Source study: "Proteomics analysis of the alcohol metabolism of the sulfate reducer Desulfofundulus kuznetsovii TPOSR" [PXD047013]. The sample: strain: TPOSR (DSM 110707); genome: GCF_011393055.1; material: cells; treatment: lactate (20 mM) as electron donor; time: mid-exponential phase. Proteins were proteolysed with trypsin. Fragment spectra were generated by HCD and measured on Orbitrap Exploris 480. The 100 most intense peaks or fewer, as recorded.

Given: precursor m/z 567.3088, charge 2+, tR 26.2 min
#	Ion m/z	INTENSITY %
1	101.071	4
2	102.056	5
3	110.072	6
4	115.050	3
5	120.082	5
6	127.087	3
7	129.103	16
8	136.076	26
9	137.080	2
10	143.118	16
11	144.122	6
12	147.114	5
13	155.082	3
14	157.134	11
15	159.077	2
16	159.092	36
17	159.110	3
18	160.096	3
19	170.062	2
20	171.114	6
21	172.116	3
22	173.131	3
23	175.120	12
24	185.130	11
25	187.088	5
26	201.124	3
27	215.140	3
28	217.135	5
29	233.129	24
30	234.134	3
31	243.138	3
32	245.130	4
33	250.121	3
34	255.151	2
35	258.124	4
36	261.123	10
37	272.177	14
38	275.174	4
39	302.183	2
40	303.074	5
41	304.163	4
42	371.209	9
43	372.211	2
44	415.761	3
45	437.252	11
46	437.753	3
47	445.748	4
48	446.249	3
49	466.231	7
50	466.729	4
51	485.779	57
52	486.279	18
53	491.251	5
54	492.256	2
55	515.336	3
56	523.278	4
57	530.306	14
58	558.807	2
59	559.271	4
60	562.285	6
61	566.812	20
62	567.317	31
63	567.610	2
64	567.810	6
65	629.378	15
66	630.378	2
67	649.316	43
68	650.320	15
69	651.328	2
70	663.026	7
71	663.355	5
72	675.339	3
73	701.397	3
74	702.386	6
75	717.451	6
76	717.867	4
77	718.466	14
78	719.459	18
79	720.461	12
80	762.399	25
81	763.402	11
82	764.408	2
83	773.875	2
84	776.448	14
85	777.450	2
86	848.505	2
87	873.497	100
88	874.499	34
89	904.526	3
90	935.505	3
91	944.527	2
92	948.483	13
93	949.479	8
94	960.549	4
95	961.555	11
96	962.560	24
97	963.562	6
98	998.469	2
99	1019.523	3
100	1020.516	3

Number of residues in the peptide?
The peptide has 10 residues.

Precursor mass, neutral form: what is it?
Taking the proton mass 1.00728 off the m/z and then multiplying by 2 gives 1132.603 Da.

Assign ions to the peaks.
175.120 [y1] | 530.306 [y5] | 629.378 [y6] | 776.448 [y7] | 873.497 [y8] | 437.252 [y8²⁺] | 485.779 [y9²⁺] | 261.123 [b2] | 233.129 [a2] | 120.082 [immonium F] | 136.076 [immonium Y] | 137.080 [immonium Y M+1] | 234.134 [a2 M+1] | 437.753 [y8²⁺ M+1] | 486.279 [y9²⁺ M+1] | 630.378 [y6 M+1] | 777.450 [y7 M+1] | 874.499 [y8 M+1]

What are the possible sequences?
- YPPFVAVNAR (high)

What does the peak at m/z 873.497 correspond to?
For m/z 873.497, the assignment is y8: the last 8 residues (PFVAVNAR), charge 1+.

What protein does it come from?
Iron complex transport system substrate-binding protein (SAMN02745219_00742, A0A1M6CSG0, Desulfofundulus thermosubterraneus), residues 234 to 243; the same sequence is also encoded elsewhere (other genes: 1).